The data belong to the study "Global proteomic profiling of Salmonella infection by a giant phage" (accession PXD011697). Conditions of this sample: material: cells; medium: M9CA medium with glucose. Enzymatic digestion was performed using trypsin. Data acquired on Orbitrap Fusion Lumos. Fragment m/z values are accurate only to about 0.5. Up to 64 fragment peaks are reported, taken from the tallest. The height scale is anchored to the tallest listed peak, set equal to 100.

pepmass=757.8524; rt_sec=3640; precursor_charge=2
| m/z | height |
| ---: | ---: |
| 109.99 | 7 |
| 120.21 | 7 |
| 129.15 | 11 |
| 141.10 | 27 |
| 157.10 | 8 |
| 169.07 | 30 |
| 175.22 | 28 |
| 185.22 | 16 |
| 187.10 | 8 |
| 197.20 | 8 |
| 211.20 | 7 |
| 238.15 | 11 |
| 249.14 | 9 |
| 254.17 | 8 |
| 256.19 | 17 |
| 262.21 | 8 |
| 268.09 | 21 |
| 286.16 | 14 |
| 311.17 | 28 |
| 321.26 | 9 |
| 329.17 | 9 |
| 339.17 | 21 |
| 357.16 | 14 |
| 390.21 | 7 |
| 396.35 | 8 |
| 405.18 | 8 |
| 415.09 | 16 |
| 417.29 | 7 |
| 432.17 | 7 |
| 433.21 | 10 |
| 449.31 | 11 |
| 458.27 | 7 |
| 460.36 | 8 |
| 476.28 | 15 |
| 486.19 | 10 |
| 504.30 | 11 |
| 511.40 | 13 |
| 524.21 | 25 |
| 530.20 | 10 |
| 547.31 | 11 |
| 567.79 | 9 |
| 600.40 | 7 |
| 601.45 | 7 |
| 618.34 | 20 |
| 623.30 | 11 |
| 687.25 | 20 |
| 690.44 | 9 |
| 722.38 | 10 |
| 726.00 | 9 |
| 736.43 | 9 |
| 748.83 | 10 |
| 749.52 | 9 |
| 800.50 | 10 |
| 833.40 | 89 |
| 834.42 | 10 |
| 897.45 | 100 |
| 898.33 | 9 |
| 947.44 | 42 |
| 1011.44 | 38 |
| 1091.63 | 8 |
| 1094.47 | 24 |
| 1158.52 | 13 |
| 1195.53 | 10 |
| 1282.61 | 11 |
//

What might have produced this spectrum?
* APSTFNPLYSM[+15.9949]DR (confidence 99%)

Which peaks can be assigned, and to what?
imm(F): 120.21
a2: 141.10
y1-H2O: 157.10
b2: 169.07
y1: 175.22
b3-H2O: 238.15
b3: 256.19
a4: 329.17
b4-H2O: 339.17
b4: 357.16
y7^2+: 449.31
a5: 476.28
b5-H2O: 486.19
b5: 504.30
y4: 524.21
b6-H2O: 600.40
b6-NH3: 601.45
b6: 618.34
y5: 687.25
y12^2+: 722.38
prec-H2O^2+: 748.83
y7: 897.45
y7 13C: 898.33
y8: 1011.44
y9: 1158.52

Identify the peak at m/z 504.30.
Peak m/z 504.30 -> b5: the first 5 residues (APSTF), charge 1+.